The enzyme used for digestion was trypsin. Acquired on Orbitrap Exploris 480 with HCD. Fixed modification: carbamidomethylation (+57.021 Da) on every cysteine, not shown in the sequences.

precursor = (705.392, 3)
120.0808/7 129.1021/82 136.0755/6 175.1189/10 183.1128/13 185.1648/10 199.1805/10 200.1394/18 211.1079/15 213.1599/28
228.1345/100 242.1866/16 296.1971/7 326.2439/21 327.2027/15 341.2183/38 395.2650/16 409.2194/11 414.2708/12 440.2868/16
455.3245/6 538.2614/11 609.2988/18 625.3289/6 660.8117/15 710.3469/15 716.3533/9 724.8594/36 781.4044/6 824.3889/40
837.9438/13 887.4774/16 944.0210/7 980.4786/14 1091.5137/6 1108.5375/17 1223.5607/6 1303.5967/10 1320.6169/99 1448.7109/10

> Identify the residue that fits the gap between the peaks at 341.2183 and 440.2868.
The interval measures 99.0685 and matches valine (V), residue mass 99.0684.

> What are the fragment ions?
b2 228.1345; y12 1320.6169; y7 824.3889; b3 341.2183; y13^2+ 724.8594; int. LV 213.1599; int. LVL 326.2439; y5 609.2988; a2 200.1394; y10 1108.5375; b4 440.2868; int. IK 242.1866; y16^2+ 887.4774; b2-NH3 211.1079; y6 710.3469; int. NLV 327.2027; y12^2+ 660.8117; y9 980.4786; y15^2+ 837.9438; y3 409.2194; y4 538.2614; int. LV-CO 185.1648; y12-NH3 1303.5967; y13 1448.7109; y1 175.1189; y13-NH3^2+ 716.3533; y17^2+ 944.0210; y14^2+ 781.4044; y11 1223.5607; y10-NH3 1091.5137; immonium Y 136.0755

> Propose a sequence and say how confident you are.
INLVLIKPDQGVNTAEAYR 99%

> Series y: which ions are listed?
y1, y3, y4, y5, y6, y7, y9, y10, y11, y12, y13, y14, y15, y16 and y17.

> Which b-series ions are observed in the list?
b2, b3 and b4.